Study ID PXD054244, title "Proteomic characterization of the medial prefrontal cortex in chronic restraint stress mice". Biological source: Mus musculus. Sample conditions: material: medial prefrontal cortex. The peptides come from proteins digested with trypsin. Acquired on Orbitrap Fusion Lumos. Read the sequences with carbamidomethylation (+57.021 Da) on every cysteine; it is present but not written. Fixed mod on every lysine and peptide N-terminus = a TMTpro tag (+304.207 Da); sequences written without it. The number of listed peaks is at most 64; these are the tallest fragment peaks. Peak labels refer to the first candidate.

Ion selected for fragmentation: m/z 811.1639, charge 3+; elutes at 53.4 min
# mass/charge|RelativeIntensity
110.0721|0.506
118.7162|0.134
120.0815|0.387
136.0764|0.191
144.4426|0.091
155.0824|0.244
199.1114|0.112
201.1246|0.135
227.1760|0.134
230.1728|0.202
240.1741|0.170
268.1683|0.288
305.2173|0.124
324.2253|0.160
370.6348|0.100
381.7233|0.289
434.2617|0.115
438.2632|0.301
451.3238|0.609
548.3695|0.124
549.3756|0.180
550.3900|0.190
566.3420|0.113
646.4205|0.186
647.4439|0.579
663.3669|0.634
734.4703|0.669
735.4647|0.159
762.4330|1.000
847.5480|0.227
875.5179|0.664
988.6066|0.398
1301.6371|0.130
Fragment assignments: 155.0824 (internal PG); 201.1246 (internal IS); 227.1760 (internal IL); 268.1683 (internal PGI); 305.2173 (whole tag); 324.2253 (y3++); 434.2617 (b1); 451.3238 (y1); 550.3900 (y2); 647.4439 (y3); 663.3669 (b3); 734.4703 (y4); 762.4330 (b4); 875.5179 (b5); 988.6066 (b6)
Candidates:
* ETQVILLDTPGIISPVK	firm, 99%
Calculated mass: 2430.4595 Da
Precursor error: +4.3 ppm
Backbone bonds with an ion: 9 of 16
Protein: GTPase Era, mitochondrial (Eral1, Q9CZU4)
Neutral mass: 2430.470 Da